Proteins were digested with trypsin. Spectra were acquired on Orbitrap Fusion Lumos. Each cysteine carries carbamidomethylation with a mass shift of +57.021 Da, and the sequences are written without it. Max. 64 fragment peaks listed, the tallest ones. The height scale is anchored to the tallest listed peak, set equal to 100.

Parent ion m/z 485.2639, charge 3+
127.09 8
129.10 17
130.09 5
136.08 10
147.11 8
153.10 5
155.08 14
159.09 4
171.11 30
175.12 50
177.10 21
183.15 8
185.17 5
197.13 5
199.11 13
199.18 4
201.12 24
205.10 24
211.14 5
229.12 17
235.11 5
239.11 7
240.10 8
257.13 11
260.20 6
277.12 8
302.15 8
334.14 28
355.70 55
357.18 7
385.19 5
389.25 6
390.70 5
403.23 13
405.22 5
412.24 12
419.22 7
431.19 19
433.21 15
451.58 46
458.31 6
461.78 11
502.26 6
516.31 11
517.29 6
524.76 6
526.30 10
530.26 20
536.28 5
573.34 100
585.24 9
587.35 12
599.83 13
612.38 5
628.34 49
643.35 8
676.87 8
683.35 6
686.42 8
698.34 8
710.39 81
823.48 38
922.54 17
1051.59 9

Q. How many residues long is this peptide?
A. Peptide length = 13 residues.

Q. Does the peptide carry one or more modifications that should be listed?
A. No.

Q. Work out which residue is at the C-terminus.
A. Arginine, i.e. R.

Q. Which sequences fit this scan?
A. TPGFEVIHGLLDR
Probability: 0.99

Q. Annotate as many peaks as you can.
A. 127.09 -> internal PG-CO, 155.08 -> internal PG, 171.11 -> a(2)+, 175.12 -> y(1)+, 177.10 -> internal GF-CO, 199.11 -> b(2)+, 201.12 -> internal EV-CO, 205.10 -> internal GF, 229.12 -> internal EV, 277.12 -> internal FE, 302.15 -> internal PGF, 334.14 -> internal GFE, 355.70 -> y(6)++, 385.19 -> b(4)-H2O+, 403.23 -> y(3)+, 412.24 -> y(7)++, 431.19 -> internal PGFE, 433.21 -> internal GFEV, 451.58 -> y(12)+++, 461.78 -> y(8)++, 516.31 -> y(4)+, 517.29 -> y(9)-H2O++, 526.30 -> y(9)++, 530.26 -> internal PGFEV, 573.34 -> y(5)+, 599.83 -> y(10)++, 628.34 -> y(11)++, 643.35 -> internal PGFEVI, 676.87 -> y(12)++, 710.39 -> y(6)+, 823.48 -> y(7)+, 922.54 -> y(8)+, 1051.59 -> y(9)+